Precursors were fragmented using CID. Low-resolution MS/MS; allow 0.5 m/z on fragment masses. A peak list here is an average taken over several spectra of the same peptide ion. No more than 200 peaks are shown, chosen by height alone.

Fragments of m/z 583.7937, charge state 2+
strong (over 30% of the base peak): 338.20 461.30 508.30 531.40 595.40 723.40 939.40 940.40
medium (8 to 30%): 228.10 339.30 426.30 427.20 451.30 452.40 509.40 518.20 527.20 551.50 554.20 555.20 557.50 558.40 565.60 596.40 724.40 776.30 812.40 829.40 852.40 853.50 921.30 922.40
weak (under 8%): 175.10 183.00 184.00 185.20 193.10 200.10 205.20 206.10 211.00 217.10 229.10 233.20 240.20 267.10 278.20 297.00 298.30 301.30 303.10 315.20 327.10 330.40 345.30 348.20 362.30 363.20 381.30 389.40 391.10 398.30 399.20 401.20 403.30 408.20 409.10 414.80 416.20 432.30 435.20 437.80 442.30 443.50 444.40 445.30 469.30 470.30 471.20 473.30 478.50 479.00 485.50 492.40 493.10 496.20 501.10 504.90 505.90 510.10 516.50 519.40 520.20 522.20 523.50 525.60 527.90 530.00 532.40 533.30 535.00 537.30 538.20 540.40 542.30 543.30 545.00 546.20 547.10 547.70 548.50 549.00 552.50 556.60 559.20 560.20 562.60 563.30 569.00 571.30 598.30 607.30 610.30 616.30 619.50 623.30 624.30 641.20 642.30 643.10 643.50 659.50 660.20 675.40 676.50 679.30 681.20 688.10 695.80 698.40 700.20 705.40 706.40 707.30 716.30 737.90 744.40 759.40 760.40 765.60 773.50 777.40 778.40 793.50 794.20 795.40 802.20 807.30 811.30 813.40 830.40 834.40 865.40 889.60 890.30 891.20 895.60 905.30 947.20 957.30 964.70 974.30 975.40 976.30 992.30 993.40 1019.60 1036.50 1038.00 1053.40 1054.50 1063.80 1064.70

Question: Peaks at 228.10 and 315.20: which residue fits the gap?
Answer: The gap comes to 87.10. The residue that fits is serine (S), residue mass 87.03.

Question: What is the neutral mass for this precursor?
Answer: Subtract 1.00728 from the m/z and multiply the result by 2: 1165.573 Da.

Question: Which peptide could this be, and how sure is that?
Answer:
1. LNSEQSGIYR - 0.99

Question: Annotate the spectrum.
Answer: y1 175.10; y2 338.20; y3 451.30; y4 508.30; y5 595.40; y6 723.40; y7 852.40; y8 939.40; y9 2+ 527.20; b2 228.10; b3 315.20; b8 829.40; y6-H2O 705.40; y7-H2O 834.40; y8-H2O 2+ 461.30; b4-H2O 426.30; b4-NH3 427.20; b5-H2O 554.20; b5-NH3 555.20; b7-H2O 698.40; b8-NH3 812.40; y4 13C 509.40; y5 13C 596.40; y6 13C 724.40; b8-NH3 13C 813.40; b8 13C 830.40; y7 13C 853.50; y8 13C 940.40